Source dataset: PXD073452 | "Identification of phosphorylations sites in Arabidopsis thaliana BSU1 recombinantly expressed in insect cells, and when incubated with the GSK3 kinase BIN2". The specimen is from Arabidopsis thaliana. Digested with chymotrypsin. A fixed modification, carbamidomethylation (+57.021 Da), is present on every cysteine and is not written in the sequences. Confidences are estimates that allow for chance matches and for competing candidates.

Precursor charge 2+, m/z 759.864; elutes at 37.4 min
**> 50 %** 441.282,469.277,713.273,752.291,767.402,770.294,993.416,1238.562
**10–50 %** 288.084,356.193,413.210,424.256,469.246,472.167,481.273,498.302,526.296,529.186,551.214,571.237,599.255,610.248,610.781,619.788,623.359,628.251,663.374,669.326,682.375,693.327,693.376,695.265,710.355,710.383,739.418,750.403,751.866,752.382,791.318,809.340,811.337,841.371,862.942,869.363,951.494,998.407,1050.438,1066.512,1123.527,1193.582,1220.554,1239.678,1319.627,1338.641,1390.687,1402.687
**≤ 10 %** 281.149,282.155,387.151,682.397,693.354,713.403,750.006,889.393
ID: IQGGIGPSGPSDGDVY
Estimated probability: 99%
Close rivals: none
Molecular formula: C65H99N17O25; Calculated monoisotopic mass: 1517.6998 Da; Cleavages seen: 11 of 15; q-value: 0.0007; Observed mass: 1517.713 Da
Peak assignments: 281.149 -> y2+ | 288.084 -> internal-DGD | 356.193 -> b4+ | 387.151 -> internal-DGDV | 441.282 -> a5+ | 469.277 -> b5+ | 472.167 -> internal-PSDGD | 498.302 -> a6+ | 526.296 -> b6+ | 571.237 -> internal-PSDGDV | 623.359 -> b7+ | 693.354 -> b8-NH3+ | 710.383 -> b8+ | 767.402 -> b9+ | 791.318 -> y8-H2O+ | 809.340 -> y8+ | 951.494 -> b11+ | 993.416 -> y10+ | 1050.438 -> y11+ | 1066.512 -> b12+ | 1123.527 -> b13+ | 1220.554 -> y13+ | 1238.562 -> b14+ | 1319.627 -> b15-H2O+